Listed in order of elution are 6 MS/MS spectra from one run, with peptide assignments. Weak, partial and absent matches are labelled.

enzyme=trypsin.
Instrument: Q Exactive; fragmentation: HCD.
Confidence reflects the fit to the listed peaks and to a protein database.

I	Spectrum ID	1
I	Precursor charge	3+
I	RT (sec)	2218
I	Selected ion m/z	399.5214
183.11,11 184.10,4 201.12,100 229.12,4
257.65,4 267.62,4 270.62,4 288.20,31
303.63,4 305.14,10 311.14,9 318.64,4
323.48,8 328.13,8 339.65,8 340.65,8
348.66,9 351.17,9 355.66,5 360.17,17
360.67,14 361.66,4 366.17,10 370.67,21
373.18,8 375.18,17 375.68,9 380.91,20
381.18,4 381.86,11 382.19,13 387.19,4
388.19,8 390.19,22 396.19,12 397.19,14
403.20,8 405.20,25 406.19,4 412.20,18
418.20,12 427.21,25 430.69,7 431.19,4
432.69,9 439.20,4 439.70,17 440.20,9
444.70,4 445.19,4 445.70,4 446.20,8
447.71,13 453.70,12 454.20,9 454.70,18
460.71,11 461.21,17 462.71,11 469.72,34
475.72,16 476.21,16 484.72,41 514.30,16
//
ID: unidentified

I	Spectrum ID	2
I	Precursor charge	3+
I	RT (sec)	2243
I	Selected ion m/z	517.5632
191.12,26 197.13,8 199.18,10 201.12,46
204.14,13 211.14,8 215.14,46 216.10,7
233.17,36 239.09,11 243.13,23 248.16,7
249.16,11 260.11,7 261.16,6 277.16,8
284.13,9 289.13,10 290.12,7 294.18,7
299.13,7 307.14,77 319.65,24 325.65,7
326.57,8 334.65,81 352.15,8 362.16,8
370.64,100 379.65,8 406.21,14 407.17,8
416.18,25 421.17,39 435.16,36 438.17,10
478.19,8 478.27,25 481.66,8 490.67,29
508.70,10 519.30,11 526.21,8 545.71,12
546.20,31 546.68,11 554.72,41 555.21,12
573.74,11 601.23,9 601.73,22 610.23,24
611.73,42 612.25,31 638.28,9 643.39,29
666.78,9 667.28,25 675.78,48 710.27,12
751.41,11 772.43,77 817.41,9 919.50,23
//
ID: SILEGSDEYLVC[Carbamidomethyl]K + a calcium ion in place of two protons (+37.947 Da) (site open) (fairly high, 90%)
Fragment annotation: {"201.12": "b2", "289.13": "y2-H2O", "290.12": "y2-NH3", "307.14": "y2", "406.21": "y3", "519.30": "y4", "526.21": "y8++", "545.71": "y9-H2O++", "554.72": "y9++", "610.23": "y10-H2O++", "666.78": "y11-H2O++", "675.78": "y11++"}

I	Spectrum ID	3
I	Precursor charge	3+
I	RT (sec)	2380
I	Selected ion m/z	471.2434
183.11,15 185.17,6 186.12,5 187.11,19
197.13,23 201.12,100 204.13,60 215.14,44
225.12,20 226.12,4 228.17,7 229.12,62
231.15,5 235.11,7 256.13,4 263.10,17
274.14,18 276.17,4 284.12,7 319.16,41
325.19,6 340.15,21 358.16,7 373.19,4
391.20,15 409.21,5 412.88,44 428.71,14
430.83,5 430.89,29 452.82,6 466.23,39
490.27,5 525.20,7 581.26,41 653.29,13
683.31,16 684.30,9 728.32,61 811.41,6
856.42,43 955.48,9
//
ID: VELDVKFDFDK[Carbamidomethyl] (medium, 75%) or none of these (very low, 25%)
Fragment annotation: {"186.12": "y1-H2O", "187.11": "y1-NH3", "201.12": "a2", "204.13": "y1", "228.17": "VK internal", "229.12": "b2", "235.11": "FD-CO internal", "263.10": "FD internal", "319.16": "y2", "340.15": "ELD-H2O internal", "358.16": "ELD internal", "391.20": "KFD internal", "428.71": "y6++", "466.23": "y3", "490.27": "DVKF internal", "525.20": "FDFD internal", "581.26": "y4", "728.32": "y5", "856.42": "y6", "955.48": "y7"}

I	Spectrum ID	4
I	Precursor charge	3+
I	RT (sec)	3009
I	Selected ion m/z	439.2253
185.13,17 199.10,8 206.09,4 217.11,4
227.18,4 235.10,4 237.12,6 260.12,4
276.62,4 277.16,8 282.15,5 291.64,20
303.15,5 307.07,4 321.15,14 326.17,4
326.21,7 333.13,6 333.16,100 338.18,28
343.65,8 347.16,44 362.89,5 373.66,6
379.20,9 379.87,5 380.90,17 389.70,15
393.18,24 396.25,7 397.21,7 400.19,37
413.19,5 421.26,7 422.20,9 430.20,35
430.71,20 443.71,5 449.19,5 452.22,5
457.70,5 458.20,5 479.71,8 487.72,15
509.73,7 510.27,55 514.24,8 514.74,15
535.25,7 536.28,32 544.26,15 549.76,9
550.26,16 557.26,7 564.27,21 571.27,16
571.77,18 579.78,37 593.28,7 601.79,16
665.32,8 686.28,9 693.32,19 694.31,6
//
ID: LALDLEIATYR with a calcium ion in place of two protons (+37.947 Da); the site is not settled (medium, 75%) or LALDIEIATYR + a calcium ion in place of two protons (+37.947 Da) (site open) (very low, 15%)
Fragment annotation for the first candidate: {"185.13": "b2", "321.15": "y2-NH3", "338.18": "y2", "422.20": "y3-NH3", "509.73": "y8++", "510.27": "y4", "536.28": "a5", "557.26": "y9-H2O++", "564.27": "b5", "601.79": "y10++", "665.32": "a6", "693.32": "b6"}

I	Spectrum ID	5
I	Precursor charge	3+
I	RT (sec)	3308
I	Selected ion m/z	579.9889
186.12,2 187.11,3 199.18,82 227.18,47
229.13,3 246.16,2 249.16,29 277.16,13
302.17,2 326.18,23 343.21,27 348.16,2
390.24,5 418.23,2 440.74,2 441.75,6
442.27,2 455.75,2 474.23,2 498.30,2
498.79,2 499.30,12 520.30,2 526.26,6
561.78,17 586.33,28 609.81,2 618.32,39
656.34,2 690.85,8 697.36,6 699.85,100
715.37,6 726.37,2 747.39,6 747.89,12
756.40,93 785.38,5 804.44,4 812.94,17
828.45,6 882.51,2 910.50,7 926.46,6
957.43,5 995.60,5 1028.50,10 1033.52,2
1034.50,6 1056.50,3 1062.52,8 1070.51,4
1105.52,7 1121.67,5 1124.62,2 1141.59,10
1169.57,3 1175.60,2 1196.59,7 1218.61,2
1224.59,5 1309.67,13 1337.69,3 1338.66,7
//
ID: unknown

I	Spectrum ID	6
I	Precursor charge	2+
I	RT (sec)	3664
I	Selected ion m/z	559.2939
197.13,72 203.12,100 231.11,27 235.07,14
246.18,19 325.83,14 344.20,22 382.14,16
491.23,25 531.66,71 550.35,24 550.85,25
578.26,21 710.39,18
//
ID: [Delta:H(2)C(2)]-LGFM[Oxidation]SFFVK (fairly high, 90%)
Explained intensity: 41% | Bond coverage: 5 of 8 | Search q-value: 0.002
Fragment annotation: {"197.13": "b2", "246.18": "y2", "344.20": "b3", "382.14": "FM[Oxidation]S internal", "491.23": "b4", "578.26": "b5", "710.39": "y6-CH4SO"}